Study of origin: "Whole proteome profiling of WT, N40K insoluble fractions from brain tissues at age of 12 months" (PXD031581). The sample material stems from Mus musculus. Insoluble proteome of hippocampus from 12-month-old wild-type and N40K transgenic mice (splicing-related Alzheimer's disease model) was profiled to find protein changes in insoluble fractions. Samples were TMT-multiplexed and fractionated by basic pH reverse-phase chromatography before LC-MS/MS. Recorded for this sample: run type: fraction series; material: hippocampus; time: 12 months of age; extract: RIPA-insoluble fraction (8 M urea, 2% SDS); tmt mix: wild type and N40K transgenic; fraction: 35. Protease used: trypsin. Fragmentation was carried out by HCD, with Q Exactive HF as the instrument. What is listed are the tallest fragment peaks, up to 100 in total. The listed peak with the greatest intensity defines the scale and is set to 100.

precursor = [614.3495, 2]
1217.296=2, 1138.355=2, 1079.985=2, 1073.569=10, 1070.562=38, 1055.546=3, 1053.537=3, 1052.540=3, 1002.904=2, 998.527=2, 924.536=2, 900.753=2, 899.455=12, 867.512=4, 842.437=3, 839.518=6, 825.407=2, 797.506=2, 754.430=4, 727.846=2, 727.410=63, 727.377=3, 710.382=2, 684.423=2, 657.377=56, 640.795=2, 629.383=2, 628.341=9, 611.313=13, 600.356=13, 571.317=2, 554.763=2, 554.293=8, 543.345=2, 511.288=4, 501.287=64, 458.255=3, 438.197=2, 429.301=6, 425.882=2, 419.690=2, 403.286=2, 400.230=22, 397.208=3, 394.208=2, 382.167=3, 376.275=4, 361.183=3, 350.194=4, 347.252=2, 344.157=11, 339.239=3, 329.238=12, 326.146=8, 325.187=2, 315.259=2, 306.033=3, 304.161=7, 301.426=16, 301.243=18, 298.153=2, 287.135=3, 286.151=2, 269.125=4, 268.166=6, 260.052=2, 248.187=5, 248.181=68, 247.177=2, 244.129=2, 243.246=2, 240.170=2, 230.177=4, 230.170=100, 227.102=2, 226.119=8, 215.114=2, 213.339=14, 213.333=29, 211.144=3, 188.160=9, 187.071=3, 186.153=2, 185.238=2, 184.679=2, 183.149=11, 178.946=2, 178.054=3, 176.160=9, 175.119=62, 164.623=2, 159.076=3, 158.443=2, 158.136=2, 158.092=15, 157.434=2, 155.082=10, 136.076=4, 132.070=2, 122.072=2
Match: (+229.16)-VGDVGPLGER
Estimated confidence: confident
PTMs: a TMT 6/10/11-plex tag on the N-terminus
Chemical formula: C50[13C]4H91N14[15N]O17
Error: +1.8 ppm
Explained intensity: 60%
From protein: Collagen type V alpha 3 chain (Col5a3, Q9JLI2)
Residues: 924-933
Taxon: Mus musculus
Neutral mass: 1226.684 Da
Residues the ladder does not order: none
Peak annotations: int. GP (155.082), y1-NH3 (158.092), int. GE-CO (159.076), y1 (175.119), int. PL-CO (183.149), int. GE (187.071), int. PL (211.144), intact tag (230.170), int. GPL (268.166), y2-H2O (286.151), y2-NH3 (287.135), a1 (301.243), y2 (304.161), int. GPLG (325.187), b1 (329.238), y3-NH3 (344.157), y3 (361.183), int. PLGE (397.208), b3 (501.287), y5-NH3 (554.293), y5 (571.317), b4 (600.356), y6-NH3 (611.313), y6 (628.341), a5 (629.383), b5 (657.377), y7-NH3 (710.382), y7 (727.410), b6 (754.430), y8-NH3 (825.407), a7 (839.518), y8 (842.437), b7 (867.512), y9 (899.455), b8 (924.536)